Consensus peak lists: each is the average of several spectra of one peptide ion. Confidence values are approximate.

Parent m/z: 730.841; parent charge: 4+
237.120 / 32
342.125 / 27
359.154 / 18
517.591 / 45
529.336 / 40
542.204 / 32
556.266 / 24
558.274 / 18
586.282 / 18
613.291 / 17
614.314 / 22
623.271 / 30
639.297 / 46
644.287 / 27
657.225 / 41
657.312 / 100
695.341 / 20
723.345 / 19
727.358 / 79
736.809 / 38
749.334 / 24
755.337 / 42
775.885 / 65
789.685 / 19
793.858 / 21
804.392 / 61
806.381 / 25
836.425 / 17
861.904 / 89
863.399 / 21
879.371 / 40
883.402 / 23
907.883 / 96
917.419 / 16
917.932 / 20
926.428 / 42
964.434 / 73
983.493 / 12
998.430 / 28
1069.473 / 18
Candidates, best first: {"IGQEQTPEDAEDGPPELMFIHGGHTSK": "99%"}
Modified residues: none
Chemical formula: C125H190N34O45S
Calculated mass: 2919.3345 Da
Matched intensity: 60%
Bonds covered: 14 of 26
Peak assignments: b6 at 657.312 | y16 2+ at 861.904 | y13 2+ at 727.358 | y14 2+ at 775.885 | y15 2+ at 804.392 | b6-H2O at 639.297 | y14 3+ at 517.591 | y21 3+ at 755.337 | y17 2+ at 926.428 | int. PEDAED at 657.225 | int. PEDAE at 542.204 | b9 at 998.430 | int. PED at 342.125 | b5 at 556.266 | b8 at 883.402 | y11 2+ at 614.314 | y7 at 723.345 | y6 at 586.282 | int. EQT at 359.154 | b10 at 1069.473 | y8 at 836.425 | y9 at 983.493

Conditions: The origin of the sample is Zea mays. The experiment used CID for fragmentation.